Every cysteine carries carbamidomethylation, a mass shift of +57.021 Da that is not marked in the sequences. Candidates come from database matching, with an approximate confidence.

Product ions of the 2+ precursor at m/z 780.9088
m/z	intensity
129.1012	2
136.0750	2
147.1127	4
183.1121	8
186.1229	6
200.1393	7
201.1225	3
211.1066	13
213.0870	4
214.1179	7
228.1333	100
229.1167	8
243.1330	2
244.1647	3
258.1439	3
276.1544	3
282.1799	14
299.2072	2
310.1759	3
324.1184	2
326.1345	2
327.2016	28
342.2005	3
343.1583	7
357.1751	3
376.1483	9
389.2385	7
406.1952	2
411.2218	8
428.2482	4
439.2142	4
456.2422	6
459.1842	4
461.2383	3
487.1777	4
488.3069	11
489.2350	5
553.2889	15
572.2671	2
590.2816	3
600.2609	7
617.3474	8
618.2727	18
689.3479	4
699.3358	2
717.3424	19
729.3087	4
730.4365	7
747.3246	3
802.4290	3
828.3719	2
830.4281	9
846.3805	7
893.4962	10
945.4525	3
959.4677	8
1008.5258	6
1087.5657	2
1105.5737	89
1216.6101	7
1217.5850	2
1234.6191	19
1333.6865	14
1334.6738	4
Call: LNVEPDYLEVLEK (0.99)
Elemental formula: C71H113N15O24 | Precursor error: -3.4 ppm | Intensity explained: 79% | Backbone bonds with an ion: 11 of 12 | Order not fixed by the main ion series: L1-N2
Fragment assignments: 228.1333 b2, 1105.5737 y9, 327.2016 b3, 717.3424 int. PDYLEV, 1234.6191 y10, 618.2727 int. PDYLE, 1333.6865 y11, 211.1066 b2-17, 488.3069 y4, 893.4962 y7, 376.1483 int. PDY, 617.3474 y5, 229.1167 int. VE, 1216.6101 y10-18, 389.2385 y3, 214.1179 int. NV, 730.4365 y6, 200.1393 a2, 343.1583 int. NVE, 186.1229 int. NV-28, 456.2422 b4, 1008.5258 y8, 489.2350 int. PDYL, 439.2142 b4-17, 213.0870 int. PD, 147.1127 y1, 428.2482 a4, 201.1225 int. VE-28, 342.2005 int. LEV, 276.1544 y2, 258.1439 y2-18, 310.1759 b3-17, 243.1330 int. LE, 299.2072 a3, 129.1012 y1-18, 1087.5657 y9-18, 406.1952 int. YLE, 1217.5850 y10-17, 136.0750 immonium Y

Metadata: The spectra were recorded with HCD fragmentation. The peptides are synthetic standards.